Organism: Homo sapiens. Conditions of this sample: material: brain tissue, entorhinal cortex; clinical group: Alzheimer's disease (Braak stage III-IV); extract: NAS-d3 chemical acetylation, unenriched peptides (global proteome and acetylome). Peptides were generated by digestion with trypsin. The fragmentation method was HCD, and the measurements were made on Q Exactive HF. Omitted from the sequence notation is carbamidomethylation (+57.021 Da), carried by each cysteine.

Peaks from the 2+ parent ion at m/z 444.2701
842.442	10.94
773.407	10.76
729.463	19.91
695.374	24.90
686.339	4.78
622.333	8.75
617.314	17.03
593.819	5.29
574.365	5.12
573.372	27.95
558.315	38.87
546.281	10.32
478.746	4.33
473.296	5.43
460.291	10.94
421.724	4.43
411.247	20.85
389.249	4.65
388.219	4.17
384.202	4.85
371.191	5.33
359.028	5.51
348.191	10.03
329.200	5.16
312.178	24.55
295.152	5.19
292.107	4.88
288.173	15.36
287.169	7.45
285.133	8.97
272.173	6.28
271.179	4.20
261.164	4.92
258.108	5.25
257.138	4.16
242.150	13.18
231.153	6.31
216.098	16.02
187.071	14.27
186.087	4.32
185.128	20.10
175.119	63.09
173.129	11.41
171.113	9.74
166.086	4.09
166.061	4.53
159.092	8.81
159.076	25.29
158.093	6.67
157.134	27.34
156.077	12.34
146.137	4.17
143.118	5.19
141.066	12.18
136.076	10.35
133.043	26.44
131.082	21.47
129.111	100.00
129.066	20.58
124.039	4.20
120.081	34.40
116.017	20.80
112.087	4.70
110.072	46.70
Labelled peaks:
mz,ion
175.119,y1
389.249,y3
460.291,y4
573.372,y5
729.463,y7
159.076,b2
216.098,b3
158.093,y1-NH3
271.179,y2-NH3
141.066,b2-H2O
131.082,a2
112.087,Imm-R-NH3
Hits: {"SAGVLATLR": "confident"}
Mods: none; Chemical formula: C38H70N12O12; Mass error: +2.3 ppm; Bonds covered: 6 of 8; Protein: 3'(2'),5'-bisphosphate nucleotidase 1 (BPNT1, O95861); Residues: 281-289; Taxon: Homo sapiens; Measured neutral mass: 886.526 Da; Termini: one end was not made by the enzyme; Residues whose order the peaks leave open: S1-A2, T7-L8